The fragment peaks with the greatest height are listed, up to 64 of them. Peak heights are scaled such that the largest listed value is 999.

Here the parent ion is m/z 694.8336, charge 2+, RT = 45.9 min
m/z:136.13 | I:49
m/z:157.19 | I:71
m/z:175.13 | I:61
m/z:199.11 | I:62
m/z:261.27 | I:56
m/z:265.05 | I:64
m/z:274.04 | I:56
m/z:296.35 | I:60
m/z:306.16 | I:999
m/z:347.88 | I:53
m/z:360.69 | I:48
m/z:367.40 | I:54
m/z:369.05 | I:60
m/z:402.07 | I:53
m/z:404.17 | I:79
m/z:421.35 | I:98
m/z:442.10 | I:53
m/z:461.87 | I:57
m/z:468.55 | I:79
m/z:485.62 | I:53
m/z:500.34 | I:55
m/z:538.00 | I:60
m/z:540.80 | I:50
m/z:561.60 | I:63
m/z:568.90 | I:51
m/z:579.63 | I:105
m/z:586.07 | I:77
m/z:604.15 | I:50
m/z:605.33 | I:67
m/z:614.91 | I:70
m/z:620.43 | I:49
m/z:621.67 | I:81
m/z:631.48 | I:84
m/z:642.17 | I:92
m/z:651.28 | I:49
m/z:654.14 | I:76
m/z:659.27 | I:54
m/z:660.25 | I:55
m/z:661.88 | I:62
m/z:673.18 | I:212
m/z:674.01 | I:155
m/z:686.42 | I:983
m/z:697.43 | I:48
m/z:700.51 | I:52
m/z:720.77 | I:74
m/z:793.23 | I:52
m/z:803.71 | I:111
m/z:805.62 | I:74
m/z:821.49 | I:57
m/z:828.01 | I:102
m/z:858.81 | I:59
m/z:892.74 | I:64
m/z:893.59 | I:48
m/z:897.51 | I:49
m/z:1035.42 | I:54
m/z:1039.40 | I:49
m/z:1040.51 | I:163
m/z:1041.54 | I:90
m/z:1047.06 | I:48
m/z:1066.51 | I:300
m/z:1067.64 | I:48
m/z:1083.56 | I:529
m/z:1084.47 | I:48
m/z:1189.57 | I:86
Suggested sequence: [+43.0058]-RAPSEAELADMR (confidence 0.75)
Observed mass: 1387.653 Da
What each peak is: 157.19 [y1-H2O+], 175.13 [y1+], 306.16 [y2+], 404.17 [y3-NH3+], 421.35 [y3+], 605.33 [y5+], 897.51 [b8+], 1066.51 [b10-NH3+], 1067.64 [b10-NH3+ isotope], 1083.56 [b10+], 1084.47 [b10+ isotope], 1189.57 [y11+]

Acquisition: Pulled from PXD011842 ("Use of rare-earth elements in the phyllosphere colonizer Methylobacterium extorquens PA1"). The analysed material came from Methylorubrum extorquens PA1. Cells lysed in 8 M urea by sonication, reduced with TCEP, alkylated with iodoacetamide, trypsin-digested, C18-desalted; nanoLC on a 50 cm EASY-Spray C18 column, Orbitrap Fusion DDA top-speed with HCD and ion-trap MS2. Sample conditions: strain: PA1; material: bacterial cells. The peptides result from digestion with trypsin. Recorded with HCD fragmentation (instrument: Orbitrap Fusion). Fragment tolerance: 0.5 m/z.